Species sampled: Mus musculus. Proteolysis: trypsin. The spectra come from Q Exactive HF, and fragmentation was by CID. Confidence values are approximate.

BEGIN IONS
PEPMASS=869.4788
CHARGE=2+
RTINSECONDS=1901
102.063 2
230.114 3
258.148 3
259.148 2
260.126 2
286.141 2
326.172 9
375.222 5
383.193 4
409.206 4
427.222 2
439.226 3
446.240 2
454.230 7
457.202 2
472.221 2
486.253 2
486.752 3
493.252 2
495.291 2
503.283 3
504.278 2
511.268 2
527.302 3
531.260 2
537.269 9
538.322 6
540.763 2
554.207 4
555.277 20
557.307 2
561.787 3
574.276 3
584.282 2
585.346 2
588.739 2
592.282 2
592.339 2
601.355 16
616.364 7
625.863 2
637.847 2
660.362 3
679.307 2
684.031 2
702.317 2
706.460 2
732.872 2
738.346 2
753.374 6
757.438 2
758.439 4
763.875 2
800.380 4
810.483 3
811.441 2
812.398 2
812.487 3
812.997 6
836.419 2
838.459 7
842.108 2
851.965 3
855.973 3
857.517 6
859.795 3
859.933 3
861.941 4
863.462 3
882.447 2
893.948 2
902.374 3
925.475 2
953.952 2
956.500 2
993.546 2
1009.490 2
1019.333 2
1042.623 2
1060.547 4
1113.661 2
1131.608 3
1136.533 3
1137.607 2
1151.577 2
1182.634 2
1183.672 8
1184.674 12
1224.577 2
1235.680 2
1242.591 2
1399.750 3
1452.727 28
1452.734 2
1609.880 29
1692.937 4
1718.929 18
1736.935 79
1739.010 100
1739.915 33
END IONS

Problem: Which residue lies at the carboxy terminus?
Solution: K, lysine.

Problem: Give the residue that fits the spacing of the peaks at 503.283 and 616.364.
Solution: The match is leucine or isoleucine (L/I): gap 113.081, residue mass 113.084.

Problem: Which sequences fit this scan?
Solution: [+57.0215]-APIDTPTQQLIQDIK (prob. 0.90)

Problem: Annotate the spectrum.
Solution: 1609.880 [y14]; 555.277 [b5]; 537.269 [b5-H2O]; 1183.672 [y10]; 616.364 [y5]; 454.230 [b4]; 857.517 [y7]; 753.374 [b7]; 375.222 [y3]; 503.283 [y4]; 1399.750 [y12]; 1235.680 [b11]; 1009.490 [b9]; 592.339 [y10(2+)]; 486.253 [y4-NH3]

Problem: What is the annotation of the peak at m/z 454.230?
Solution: m/z 454.230: b4, the first 4 residues (APID), charge 1+.

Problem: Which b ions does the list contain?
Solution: b4, b5, b7, b9 and b11.

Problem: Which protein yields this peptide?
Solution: Unconventional myosin-X (Myo10, F8VQB6), residues 1504 to 1518.

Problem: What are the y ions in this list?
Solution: y3, y4, y5, y7, y10, y12 and y14.